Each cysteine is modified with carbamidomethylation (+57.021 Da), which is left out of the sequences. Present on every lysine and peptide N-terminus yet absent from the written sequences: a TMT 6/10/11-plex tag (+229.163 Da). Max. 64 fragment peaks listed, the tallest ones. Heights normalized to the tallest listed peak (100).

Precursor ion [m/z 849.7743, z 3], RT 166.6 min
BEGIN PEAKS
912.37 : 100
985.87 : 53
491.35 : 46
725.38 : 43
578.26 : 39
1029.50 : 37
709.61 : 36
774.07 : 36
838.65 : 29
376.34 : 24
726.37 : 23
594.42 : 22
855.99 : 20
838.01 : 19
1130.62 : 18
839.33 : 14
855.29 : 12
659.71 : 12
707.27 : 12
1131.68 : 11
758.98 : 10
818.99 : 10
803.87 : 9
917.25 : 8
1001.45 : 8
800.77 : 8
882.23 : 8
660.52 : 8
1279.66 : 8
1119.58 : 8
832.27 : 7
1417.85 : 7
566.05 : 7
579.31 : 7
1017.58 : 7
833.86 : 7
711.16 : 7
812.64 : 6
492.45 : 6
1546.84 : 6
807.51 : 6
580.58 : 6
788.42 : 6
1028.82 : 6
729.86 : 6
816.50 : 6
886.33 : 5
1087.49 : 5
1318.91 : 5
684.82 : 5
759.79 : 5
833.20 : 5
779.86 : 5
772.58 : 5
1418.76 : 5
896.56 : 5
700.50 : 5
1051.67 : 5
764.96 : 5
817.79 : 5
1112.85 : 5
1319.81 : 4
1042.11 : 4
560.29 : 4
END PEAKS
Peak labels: 376.34: y1+ +K | 491.35: y2+ +D | 578.26: y3+ +S | 725.38: y4+ +F | 838.65: y5+ +I | 1001.45: y6+ +Y | 1017.58: b7+ | 594.42: b9++ +LG | 659.71: b10++ +M | 1546.84: b12+ +VE | 774.07: b12++ | 855.29: b13++ +Y | 912.37: b14++ +I | 985.87: b15++ +F | 1029.50: b16++ +S | 560.29: y3-H2O+ | 707.27: y4-H2O+ | 764.96: b12-H2O++ | 709.61: y10++ or b11++ | 1130.62: y7+ or b8+ | 492.45: y2+ 13C | 579.31: y3+ 13C | 726.37: y4+ 13C
Possible peptides:
1. TSNLNEELGMVEYIFSDK (very high, 99%)
Elemental formula: C107[13C]8H181N23[15N]2O37S | Precursor mass error: +1.2 ppm | Bond coverage: 9 of 17 | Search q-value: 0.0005 | Source protein: Phospholipid-transporting P-type ATPase (PAPYR_11834, A0ABQ8U7R3) | Location: 537-554 | Precursor neutral mass: 2546.301 Da

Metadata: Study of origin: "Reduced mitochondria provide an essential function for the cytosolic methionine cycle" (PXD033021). Species sampled: Paratrimastix pyriformis. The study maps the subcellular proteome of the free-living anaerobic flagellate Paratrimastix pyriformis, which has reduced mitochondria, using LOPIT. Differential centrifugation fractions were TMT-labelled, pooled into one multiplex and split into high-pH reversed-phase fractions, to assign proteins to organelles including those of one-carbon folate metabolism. The sample: material: cells; tmt channels: differential centrifugation subcellular fractions (LOPIT). Proteolytic enzyme: trypsin. Mass spectrometer: Orbitrap Fusion. Fragmentation method: CID. MS2 resolution: low (0.5 m/z tolerance).